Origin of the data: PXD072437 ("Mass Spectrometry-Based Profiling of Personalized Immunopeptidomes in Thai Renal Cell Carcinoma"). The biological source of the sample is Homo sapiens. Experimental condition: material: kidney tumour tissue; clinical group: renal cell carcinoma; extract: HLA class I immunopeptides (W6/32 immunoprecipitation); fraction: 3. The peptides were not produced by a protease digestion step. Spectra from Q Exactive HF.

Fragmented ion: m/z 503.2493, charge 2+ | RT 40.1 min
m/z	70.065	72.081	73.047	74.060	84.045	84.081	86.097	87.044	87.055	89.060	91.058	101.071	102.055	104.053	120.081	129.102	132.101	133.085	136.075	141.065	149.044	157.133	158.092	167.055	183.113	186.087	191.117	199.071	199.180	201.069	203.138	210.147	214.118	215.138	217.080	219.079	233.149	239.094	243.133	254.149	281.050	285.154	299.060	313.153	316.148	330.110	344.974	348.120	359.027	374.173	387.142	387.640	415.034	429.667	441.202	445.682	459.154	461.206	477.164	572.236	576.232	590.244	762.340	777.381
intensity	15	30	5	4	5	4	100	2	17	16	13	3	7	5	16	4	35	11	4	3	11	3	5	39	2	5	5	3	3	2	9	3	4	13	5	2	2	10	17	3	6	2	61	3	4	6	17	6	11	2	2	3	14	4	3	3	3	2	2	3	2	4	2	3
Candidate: IEMSEVNAL
Confidence: 99%
Competing matches: -
Chemical formula: C42H72N10O16S | Monoisotopic mass: 1004.4848 Da | Precursor mass error: -0.8 ppm | Cleavages seen: 6 of 8 | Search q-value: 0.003 | Source protein: Peroxisome biogenesis factor 2 (PEX2, P28328)
Fragment assignments:
132.10: y1
203.14: y2
243.13: b2
374.17: b3
461.21: b4
590.24: b5
572.24: b5-H2O
215.14: a2
285.15: int VNA
316.15: int SEV
330.11: int EMS-H2O
348.12: int EMS
477.16: int EMSE
72.08: imm V
84.05: imm E-H2O
86.10: imm L/I
87.06: imm N
102.06: imm E
104.05: imm M